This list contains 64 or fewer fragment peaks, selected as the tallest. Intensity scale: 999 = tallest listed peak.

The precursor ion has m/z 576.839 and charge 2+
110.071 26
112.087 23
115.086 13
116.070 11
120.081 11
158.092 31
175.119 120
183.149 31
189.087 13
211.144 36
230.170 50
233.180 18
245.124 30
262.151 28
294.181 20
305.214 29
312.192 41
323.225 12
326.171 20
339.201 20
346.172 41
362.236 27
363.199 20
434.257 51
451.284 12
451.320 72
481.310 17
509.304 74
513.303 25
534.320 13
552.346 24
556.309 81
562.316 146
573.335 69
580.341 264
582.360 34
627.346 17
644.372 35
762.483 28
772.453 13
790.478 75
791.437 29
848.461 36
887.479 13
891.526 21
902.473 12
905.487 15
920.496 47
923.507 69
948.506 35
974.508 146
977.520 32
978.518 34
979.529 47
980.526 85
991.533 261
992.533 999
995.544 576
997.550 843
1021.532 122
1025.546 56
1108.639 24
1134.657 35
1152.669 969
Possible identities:
- [TMTpro]-GFTPLASR (prob. 90%)
Mods: a TMTpro tag on the N-terminus
Chemical formula: C46[13C]7H86N12[15N]2O14
Matched intensity: 24%
Bonds covered: 4 of 7
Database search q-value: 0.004
Protein match: Cytoplasmic linker associated protein 1 (Clasp1, A0A8I6AEZ5)
Neutral mass: 1151.663 Da
Order not fixed by the main ion series: T3-A6
Matched peaks:
R-17 immonium: 112.087
F immonium: 120.081
y1-17: 158.092
y1: 175.119
y2-17: 245.124
y2: 262.151
cleaved tag: 305.214
b1: 362.236
a2: 481.310
b2: 509.304
a3: 582.360
y6-17: 627.346
y6: 644.372
y7: 791.437
b6: 891.526
prec: 1152.669

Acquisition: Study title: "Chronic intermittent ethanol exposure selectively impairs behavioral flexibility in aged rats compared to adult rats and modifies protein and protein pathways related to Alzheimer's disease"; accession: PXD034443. The sample was sourced from Rattus norvegicus. Experimental condition: material: hippocampus; time: young adult (8 weeks old at start); tmt mix: ethanol gavage and water gavage rats; fraction: 12. Protease: trypsin. Instrument of acquisition: Q Exactive HF.